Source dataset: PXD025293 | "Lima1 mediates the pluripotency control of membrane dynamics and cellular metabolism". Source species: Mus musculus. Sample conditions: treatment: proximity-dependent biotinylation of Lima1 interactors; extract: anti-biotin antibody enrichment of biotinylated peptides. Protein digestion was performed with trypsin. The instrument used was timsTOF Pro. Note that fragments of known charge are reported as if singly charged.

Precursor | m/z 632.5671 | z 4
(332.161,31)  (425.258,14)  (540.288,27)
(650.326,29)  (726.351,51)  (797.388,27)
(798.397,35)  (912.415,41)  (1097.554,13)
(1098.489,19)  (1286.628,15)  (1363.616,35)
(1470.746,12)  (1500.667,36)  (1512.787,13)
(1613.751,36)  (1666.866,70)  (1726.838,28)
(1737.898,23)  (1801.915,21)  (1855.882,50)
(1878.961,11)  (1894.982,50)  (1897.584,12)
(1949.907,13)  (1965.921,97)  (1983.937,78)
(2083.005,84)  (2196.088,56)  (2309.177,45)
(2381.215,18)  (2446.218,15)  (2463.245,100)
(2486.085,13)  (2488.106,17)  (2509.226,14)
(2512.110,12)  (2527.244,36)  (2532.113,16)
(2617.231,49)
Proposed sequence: M(ox)ALLVQELLHHQWDAADDIHR
Estimated confidence: very high, 99%
Error: -1.8 ppm
Matched intensity: 66%
Bonds covered: 15 of 20
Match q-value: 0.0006
From protein: Steroid receptor RNA activator 1 (Sra1, Q80VJ2)
Location: 147-167
Precursor neutral mass: 2526.239 Da
Residues whose order the peaks leave open: M1-A2, H11-Q12, A16-D17, I19-R21
Assignments: 1965.921 -> y16-H2O, 2083.005 -> y17, 1983.937 -> y16, 1666.866 -> b14-CH4SO, 2196.088 -> y18, 726.351 -> y6, 1855.882 -> y15, 2309.177 -> y19, 912.415 -> y8, 1500.667 -> y12, 2527.244 -> precursor, 1613.751 -> y13, 1363.616 -> y11, 332.161 -> b3, 1726.838 -> y14, 540.288 -> y4, 797.388 -> y7, 1737.898 -> b15-CH4SO, 1801.915 -> b15, 1098.489 -> y9, 425.258 -> y3